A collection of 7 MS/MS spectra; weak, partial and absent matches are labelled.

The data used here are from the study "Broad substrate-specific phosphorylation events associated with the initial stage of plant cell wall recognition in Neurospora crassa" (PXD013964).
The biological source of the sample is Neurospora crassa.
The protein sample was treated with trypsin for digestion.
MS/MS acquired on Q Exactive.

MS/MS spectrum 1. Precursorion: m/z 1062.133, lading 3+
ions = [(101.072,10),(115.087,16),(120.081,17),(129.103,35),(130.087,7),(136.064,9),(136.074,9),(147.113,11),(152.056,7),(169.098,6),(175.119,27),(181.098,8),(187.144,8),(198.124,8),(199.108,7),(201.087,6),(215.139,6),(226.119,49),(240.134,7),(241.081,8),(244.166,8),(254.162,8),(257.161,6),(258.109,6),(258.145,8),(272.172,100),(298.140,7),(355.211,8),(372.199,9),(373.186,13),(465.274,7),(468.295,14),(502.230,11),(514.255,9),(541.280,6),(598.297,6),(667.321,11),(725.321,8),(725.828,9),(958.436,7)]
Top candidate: unknown

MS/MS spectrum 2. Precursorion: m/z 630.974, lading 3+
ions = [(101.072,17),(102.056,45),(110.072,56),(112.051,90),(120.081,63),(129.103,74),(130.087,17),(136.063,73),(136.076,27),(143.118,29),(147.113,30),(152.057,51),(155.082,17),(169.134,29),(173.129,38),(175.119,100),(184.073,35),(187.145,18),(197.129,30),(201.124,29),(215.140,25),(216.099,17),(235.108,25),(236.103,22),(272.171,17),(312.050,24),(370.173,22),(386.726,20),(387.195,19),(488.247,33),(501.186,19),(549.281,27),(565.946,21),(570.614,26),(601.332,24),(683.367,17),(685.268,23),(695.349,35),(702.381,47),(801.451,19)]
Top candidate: unknown

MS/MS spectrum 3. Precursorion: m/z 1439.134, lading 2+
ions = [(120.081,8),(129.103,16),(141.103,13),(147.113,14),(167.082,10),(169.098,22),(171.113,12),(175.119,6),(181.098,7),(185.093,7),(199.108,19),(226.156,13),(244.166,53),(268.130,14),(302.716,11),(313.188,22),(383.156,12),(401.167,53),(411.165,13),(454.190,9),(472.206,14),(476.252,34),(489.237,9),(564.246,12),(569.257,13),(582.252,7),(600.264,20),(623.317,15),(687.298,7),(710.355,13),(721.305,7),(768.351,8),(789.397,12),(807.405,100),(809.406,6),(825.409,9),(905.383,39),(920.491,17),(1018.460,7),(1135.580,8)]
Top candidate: unknown

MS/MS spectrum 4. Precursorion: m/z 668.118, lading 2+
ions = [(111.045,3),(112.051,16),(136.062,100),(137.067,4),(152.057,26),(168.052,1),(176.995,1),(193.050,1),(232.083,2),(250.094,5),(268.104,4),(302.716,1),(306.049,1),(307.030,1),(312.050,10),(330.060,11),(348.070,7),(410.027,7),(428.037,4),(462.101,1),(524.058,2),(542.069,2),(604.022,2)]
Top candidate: no reliable match

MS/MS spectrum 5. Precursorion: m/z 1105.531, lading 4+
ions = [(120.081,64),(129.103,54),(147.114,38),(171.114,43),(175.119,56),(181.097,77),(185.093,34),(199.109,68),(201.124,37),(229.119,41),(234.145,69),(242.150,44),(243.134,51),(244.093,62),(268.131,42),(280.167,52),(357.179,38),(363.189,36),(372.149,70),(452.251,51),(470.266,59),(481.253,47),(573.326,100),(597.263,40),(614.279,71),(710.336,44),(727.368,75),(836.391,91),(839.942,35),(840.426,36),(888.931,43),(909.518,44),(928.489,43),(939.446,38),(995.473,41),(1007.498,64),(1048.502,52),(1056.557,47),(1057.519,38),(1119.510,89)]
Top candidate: unassigned

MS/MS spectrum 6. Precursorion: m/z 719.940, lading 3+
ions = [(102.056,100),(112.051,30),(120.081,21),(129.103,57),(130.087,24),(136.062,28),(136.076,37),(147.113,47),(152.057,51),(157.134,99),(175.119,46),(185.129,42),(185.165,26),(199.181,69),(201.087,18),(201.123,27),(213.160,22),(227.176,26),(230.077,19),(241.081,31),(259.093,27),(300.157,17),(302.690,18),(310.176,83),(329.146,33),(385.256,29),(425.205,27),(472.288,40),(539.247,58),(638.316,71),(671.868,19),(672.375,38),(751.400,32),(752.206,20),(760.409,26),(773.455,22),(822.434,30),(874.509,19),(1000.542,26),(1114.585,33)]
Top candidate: unidentified

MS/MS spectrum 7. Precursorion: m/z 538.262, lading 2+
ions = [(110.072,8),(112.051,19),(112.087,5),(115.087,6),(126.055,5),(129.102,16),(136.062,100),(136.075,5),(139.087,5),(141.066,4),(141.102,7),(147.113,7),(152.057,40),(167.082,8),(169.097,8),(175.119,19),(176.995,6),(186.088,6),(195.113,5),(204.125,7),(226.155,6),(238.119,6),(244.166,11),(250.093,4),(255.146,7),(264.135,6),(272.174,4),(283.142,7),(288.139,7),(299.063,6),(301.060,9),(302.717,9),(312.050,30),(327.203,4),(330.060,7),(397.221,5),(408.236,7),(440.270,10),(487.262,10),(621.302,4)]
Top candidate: unidentified